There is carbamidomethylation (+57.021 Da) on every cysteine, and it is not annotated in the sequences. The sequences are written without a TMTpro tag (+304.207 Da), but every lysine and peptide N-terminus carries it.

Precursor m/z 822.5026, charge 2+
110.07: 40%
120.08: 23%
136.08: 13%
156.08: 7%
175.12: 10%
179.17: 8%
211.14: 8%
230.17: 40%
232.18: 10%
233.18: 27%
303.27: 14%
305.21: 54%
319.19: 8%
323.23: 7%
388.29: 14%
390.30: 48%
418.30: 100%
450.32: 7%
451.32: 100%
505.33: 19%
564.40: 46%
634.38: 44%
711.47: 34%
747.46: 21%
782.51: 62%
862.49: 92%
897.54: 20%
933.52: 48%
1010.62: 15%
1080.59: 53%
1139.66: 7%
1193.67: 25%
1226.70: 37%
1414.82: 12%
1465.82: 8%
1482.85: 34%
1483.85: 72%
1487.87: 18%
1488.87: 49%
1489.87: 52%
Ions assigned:
451.32	y1
564.40	y2
711.47	y3
782.51	y4
897.54	y5
1010.62	y6
1139.66	y7
1226.70	y8
418.30	b1
505.33	b2
634.38	b3
747.46	b4
862.49	b5
933.52	b6
1080.59	b7
1193.67	b8
390.30	a1
120.08	immonium F
305.21	tag ion
ID: ISELDAFLK (very strong)
Chemical formula: C64[13C]14H128N12[15N]4O21; Calculated monoisotopic mass: 1642.9791 Da; Precursor mass error: +7.0 ppm; Bond coverage: 8 of 8; Neutral mass: 1642.991 Da

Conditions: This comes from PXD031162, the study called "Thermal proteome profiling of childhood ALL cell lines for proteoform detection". Sample from Homo sapiens. The sample: material: cells; health: childhood B cell precursor acute lymphoblastic leukemia; extract: soluble protein after heat treatment; fraction: 55. Digested with trypsin. Note that the data were acquired on Q Exactive HF with HCD fragmentation.